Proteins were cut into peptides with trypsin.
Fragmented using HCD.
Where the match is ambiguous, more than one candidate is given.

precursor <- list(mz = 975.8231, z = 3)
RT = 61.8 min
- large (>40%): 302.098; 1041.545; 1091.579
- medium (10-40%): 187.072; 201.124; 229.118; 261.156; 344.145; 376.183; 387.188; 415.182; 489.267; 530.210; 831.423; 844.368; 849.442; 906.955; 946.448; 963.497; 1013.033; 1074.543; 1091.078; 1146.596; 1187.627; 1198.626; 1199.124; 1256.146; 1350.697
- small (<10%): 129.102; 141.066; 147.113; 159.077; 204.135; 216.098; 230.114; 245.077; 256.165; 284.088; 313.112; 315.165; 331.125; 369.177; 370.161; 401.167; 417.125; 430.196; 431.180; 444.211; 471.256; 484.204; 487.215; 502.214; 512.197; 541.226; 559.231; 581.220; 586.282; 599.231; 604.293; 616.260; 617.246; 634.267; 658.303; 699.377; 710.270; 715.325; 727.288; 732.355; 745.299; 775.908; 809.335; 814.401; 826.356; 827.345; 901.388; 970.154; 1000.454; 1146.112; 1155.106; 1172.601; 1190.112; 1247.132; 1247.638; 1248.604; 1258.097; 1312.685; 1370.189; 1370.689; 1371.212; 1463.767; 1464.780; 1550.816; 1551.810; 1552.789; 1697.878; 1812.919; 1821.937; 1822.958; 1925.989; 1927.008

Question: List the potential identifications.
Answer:
  GEDLDSQVGVIDFSLYLKDVQDLDGGK, probability 0.99

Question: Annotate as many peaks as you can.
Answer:
  129.102 y1-H2O
  147.113 y1
  159.077 a2
  187.072 b2
  201.124 int. SL
  204.135 y2
  216.098 int. SQ
  229.118 int. DL
  245.077 int. ED
  256.165 int. VGV
  261.156 y3
  284.088 b3-H2O
  302.098 b3
  313.112 int. DSQ-H2O
  315.165 int. SQV
  331.125 int. DSQ
  344.145 int. DLD
  376.183 y4
  387.188 a4
  401.167 int. DLDG
  415.182 b4
  430.196 int. DSQV
  431.180 int. DLDS
  444.211 int. LDSQ
  471.256 y5-H2O
  489.267 y5
  502.214 a5
  512.197 b5-H2O
  530.210 b5
  586.282 y6-H2O
  599.231 b6-H2O
  604.293 y6
  617.246 b6
  715.325 y7-NH3
  727.288 b7-H2O
  732.355 y7
  745.299 b7
  775.908 y14²⁺
  814.401 y8-NH3
  826.356 b8-H2O
  827.345 b8-NH3
  831.423 y8
  844.368 b8
  849.442 y15²⁺
  901.388 b9
  906.955 y16²⁺
  946.448 y9
  963.497 y17²⁺
  1000.454 b10
  1013.033 y18²⁺
  1041.545 y19²⁺
  1074.543 y10
  1091.078 y20²⁺
  1091.579 y20²⁺ iso1
  1146.596 y21-NH3²⁺
  1155.106 y21²⁺
  1187.627 y11
  1190.112 y22-NH3²⁺
  1198.626 y22²⁺
  1199.124 y22²⁺ iso1
  1247.132 y23-H2O²⁺
  1256.146 y23²⁺
  1312.685 y24²⁺
  1350.697 y12
  1370.189 y25²⁺
  1370.689 y25²⁺ iso1
  1463.767 y13
  1464.780 y13 iso1
  1550.816 y14
  1551.810 y14 iso1
  1697.878 y15
  1812.919 y16
  1925.989 y17
  1927.008 y17 iso1

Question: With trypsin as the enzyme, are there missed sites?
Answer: The enzyme failed to cut after K18, giving a count of 1.